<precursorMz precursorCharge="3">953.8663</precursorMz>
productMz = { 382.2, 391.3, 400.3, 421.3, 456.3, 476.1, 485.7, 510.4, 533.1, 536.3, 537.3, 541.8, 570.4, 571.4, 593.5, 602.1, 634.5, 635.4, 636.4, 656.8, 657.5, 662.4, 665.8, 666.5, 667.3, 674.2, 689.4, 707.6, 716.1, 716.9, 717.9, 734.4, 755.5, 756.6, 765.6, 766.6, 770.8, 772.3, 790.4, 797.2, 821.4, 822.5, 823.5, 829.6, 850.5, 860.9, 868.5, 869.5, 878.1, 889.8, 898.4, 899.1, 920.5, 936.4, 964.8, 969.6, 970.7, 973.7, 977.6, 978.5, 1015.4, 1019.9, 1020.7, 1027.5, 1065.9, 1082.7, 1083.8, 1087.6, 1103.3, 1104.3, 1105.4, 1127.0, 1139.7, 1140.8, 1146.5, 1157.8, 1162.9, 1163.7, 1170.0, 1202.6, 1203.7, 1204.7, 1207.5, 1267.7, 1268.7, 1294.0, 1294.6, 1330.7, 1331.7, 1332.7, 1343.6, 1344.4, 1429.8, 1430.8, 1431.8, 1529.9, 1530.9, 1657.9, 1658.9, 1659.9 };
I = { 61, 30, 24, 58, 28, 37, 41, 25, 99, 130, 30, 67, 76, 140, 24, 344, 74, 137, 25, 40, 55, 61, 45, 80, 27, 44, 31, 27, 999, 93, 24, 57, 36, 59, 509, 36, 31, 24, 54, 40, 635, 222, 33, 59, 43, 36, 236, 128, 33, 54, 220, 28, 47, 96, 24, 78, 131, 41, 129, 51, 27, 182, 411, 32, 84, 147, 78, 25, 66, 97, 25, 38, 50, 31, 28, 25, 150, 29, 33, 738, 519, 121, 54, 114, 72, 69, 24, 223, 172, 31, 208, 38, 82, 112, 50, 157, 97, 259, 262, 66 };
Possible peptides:
1) [TMT6plex]-LLDPSITLGQYVQPQGVSVVDFVR: confident
Formula: C128[13C]4H212N31[15N]O38 | Calculated mass: 2858.5745 Da | Error: +0.9 ppm | Intensity explained: 65% | Backbone bonds with an ion: 20 of 23 | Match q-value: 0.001 | Source protein: Elongation factor Ts, mitochondrial (TSFM, P43897) | Taxon: Homo sapiens
Peak assignments: y(3) = 421.3, y(4) = 536.3, y(5) = 635.4, y(6) = 734.4, y(7) = 821.4, y(8) = 920.5, y(9) = 977.6, y(11) = 1202.6, y(11)(2+) = 602.1, y(12) = 1330.7, y(12)(2+) = 665.8, y(13) = 1429.8, y(14)(2+) = 797.2, y(15)(2+) = 860.9, b(2) = 456.3, b(3) = 571.4, b(5) = 755.5, b(6) = 868.5, b(7) = 969.6, b(8) = 1082.7, b(9) = 1139.7, b(10) = 1267.7, b(11) = 1430.8, b(12) = 1529.9, b(12)(2+) = 765.6, b(13) = 1657.9, b(13)(2+) = 829.6, b(14)(2+) = 878.1, b(16)(2+) = 970.7, b(17)(2+) = 1019.9, b(20)(2+) = 1162.9, b(23)(2+) = 1343.6, b(6)-H2O = 850.5, b(19)-H2O(2+) = 1104.3, y(4) M+1 = 537.3, y(5) M+1 = 636.4, y(7) M+1 = 822.5, b(6) M+1 = 869.5, y(9) M+1 = 978.5, b(8) M+1 = 1083.8, b(9) M+1 = 1140.8, y(11) M+1 = 1203.7, b(10) M+1 = 1268.7, y(12) M+1 = 1331.7, b(11) M+1 = 1431.8, b(12) M+1 = 1530.9, b(13) M+1 = 1658.9

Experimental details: The sample was obtained from Homo sapiens. Sample details: fraction: 2. Protein cleavage by trypsin. The peptide ions were fragmented by CID; the mass spectrometer was Orbitrap Fusion Lumos. MS2 resolution: low (0.5 m/z tolerance).